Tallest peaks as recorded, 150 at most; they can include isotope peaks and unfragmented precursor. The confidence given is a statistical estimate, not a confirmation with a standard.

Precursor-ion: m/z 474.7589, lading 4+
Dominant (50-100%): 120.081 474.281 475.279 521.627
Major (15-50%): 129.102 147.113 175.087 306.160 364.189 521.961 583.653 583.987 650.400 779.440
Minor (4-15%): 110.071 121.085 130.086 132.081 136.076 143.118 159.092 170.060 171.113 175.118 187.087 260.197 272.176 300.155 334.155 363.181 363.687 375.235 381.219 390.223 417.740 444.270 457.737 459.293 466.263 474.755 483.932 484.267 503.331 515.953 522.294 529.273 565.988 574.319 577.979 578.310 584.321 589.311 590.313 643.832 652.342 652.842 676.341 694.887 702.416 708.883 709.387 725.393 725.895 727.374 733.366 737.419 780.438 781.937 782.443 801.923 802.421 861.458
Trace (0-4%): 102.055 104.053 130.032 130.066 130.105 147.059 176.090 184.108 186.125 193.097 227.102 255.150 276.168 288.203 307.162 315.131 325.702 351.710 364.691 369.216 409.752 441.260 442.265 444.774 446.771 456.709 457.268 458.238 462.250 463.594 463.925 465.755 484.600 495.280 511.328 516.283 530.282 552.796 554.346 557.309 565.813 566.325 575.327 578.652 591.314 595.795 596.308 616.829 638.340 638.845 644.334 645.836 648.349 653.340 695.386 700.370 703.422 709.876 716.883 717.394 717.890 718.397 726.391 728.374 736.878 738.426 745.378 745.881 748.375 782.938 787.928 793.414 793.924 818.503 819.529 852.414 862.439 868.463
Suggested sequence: FWLYRNEGKKDQALK (prob. 99%)
Mods: none
Chemical formula: C88H134N24O23
Theoretical neutral mass: 1895.0054 Da
Share of listed intensity explained: 40%
Backbone bonds with an ion: 10 of 14
Source protein: Glycosyl hydrolase family 98 putative carbohydrate-binding module domain-containing protein (Amuc_0026, B2UL84)
Organism: Akkermansia muciniphila
Annotation: 120.081 immonium F, 521.627 y_13³⁺, 129.102 y_1-H2O, 521.961 y_13³⁺ iso1, 583.653 y_14³⁺, 583.987 y_14³⁺ iso1, 306.160 a_2, 147.113 y_1, 159.092 immonium W, 725.393 y_12²⁺, 130.086 y_1-NH3, 522.294 y_13³⁺ iso2, 334.155 b_2, 483.932 y_12³⁺, 574.319 y_5, 702.416 y_6, 781.937 y_13²⁺, 725.895 y_12²⁺ iso1, 444.270 y_8²⁺, 484.267 y_12³⁺ iso1, 584.321 y_14³⁺ iso2, 121.085 immonium F iso1, 782.443 y_13²⁺ iso1, 136.076 immonium Y, 260.197 y_2, 459.293 y_4, 862.439 b_6-H2O, 716.883 y_12-NH3²⁺, 726.391 y_12²⁺ iso2, 307.162 a_2 iso1, 102.055 immonium E, 484.600 y_12³⁺ iso2, 442.265 y_4-NH3, 351.710 y_6²⁺, 703.422 y_6 iso1, 575.327 y_5 iso1, 444.774 y_8²⁺ iso1, 315.131 internal DQA, 565.813 y_10²⁺, 186.125 internal GK
Likely co-fragmented peptide: GLEFKVTR (2+, m/z 475.28): 171.113 b_2, 175.118 y_1, 276.168 y_2, 300.155 b_3, 375.235 y_3, 503.331 y_4, 650.400 y_5, 779.440 y_6

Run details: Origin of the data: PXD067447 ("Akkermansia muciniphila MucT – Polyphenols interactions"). Organism: Akkermansia muciniphila ATCC BAA-835. Sample details: strain: MucT (ATCC BAA-835); material: cells; medium: basal medium; treatment: vehicle control; time: 21 h. Proteolytic enzyme: trypsin. Spectra were acquired by HCD fragmentation; the instrument was Orbitrap Exploris 480.